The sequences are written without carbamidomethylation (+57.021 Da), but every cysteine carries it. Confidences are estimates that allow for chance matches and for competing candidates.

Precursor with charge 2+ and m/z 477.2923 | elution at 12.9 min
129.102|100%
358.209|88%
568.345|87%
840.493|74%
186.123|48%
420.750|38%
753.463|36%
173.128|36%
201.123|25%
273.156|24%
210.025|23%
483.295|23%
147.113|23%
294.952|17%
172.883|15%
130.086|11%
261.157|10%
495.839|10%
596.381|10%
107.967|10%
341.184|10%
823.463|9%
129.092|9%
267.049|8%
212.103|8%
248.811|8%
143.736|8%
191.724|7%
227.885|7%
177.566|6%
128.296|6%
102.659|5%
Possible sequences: {"ISGKPLPNK": "firm, 99%"}
Modified residues: none
Share of listed intensity explained: 83%
Organism: Xenopus laevis
Precursor neutral mass: 952.570 Da
Residues the ladder does not order: G3-K4
Ions assigned:
129.10	y_1-H2O
358.21	y_3
568.35	y_5
840.49	y_8
186.12	internal GK
420.75	y_8++
753.46	y_7
173.13	a_2
201.12	b_2
273.16	internal SGK
483.30	b_5
147.11	y_1
130.09	y_1-NH3
261.16	y_2
596.38	b_6
341.18	y_3-NH3
823.46	y_8-NH3
212.10	internal PN

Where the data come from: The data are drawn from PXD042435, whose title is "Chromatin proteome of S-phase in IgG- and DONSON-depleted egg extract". The sample was prepared from Xenopus laevis. Proteins were proteolysed with trypsin. Measured on Orbitrap Fusion Lumos.